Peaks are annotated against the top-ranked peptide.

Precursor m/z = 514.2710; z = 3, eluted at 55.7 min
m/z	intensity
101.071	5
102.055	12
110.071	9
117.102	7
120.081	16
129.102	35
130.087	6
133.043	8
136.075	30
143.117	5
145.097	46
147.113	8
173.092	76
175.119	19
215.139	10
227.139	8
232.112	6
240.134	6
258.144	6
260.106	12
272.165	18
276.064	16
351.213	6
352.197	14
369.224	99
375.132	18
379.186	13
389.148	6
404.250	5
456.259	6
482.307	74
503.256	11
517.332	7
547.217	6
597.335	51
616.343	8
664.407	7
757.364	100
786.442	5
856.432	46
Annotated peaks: 147.113 [y1 +K], 404.250 [y3 +KE], 517.332 [y4 +L], 664.407 [y5 +F], 456.259 [b4], 129.102 [y1-H2O], 130.087 [y1-NH3], 258.144 [y2-H2O], 240.134 [b2-NH3], 120.081 [b2-H2O++], 101.071 [imm Q], 102.055 [imm E], 136.075 [imm Y]
First choice: KQQAYEEFLKEK
P(correct): 0.90
Mods: none | Formula: C70H109N17O22 | Theoretical neutral mass: 1539.7933 Da | Bond coverage: 5 of 11 | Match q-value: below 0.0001 | Residues whose order the peaks leave open: K1-A4, Y5-E7, K10-E11
Probable second peptide in the scan: TAVC[Carbamidomethyl]DIPPR (2+), giving 173.092 [b2], 175.119 [y1], 369.224 [y3], 482.307 [y4], 547.217 [b5], 597.335 [y5], 757.364 [y6], 856.432 [y7]

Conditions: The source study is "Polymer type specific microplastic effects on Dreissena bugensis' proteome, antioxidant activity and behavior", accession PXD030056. Origin (species): Dreissena rostriformis bugensis. Digestive gland lysed in urea/thiourea/CHAPS buffer, sonicated, reduced, alkylated and trypsin-digested in solution; nano-LC on PepMap C18 (50 cm) with 170 min gradient; Q Exactive HF-X data-dependent acquisition, top 15. Sample details: material: digestive gland. The protease used was trypsin. Data were collected on Q Exactive HF-X.